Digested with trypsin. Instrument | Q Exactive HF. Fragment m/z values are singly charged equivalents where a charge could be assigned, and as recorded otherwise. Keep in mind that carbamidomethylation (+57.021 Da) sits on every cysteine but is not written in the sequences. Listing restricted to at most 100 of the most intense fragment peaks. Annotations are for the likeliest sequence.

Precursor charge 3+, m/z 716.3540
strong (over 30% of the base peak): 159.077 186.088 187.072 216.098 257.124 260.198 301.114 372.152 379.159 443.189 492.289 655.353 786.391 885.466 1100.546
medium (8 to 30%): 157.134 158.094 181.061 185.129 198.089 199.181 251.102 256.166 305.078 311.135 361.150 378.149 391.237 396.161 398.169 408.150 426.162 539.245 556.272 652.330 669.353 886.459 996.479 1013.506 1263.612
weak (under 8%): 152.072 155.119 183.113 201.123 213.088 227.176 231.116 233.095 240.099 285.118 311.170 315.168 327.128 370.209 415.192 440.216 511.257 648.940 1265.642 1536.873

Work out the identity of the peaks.
  260.198 y(2)
  391.237 y(3)
  492.289 y(4)
  655.353 y(5)
  786.391 y(6)
  885.466 y(7)
  1013.506 y(8)
  1100.546 y(9)
  1263.612 y(10)
  187.072 b(2)
  301.114 b(3)
  372.152 b(4)
  443.189 b(5)
  556.272 b(6)
  669.353 b(7)
  996.479 y(8)-NH3
  426.162 b(5)-NH3
  539.245 b(6)-NH3
  652.330 b(7)-NH3
  159.077 a(2)
  415.192 a(5)
  157.134 internal AL-CO
  158.094 internal AN-CO
  183.113 internal LS-H2O
  185.129 internal AL
  186.088 internal AN
  198.089 internal SQ-H2O
  199.181 internal LL-CO
  201.123 internal LS
  216.098 internal SQ
  227.176 internal LL
  231.116 internal VM
  233.095 internal TM
  251.102 internal YS
  256.166 internal AAL
  257.124 internal ANA
  315.168 internal SQV
  361.150 internal SQY-H2O
  370.209 internal NAAL
  378.149 internal MYT-H2O
  379.159 internal SQY
  396.161 internal MYT

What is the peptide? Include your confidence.
  DANAALLSQYSQVMYTMLK (firm, 99%)

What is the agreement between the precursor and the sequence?
The theoretical value, m/z 716.3552, yields a relative error of -1.7 ppm.

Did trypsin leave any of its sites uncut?
No missed sites.

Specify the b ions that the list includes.
b2, b3, b4, b5, b6 and b7.

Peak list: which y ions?
y2, y3, y4, y5, y6, y7, y8, y9 and y10.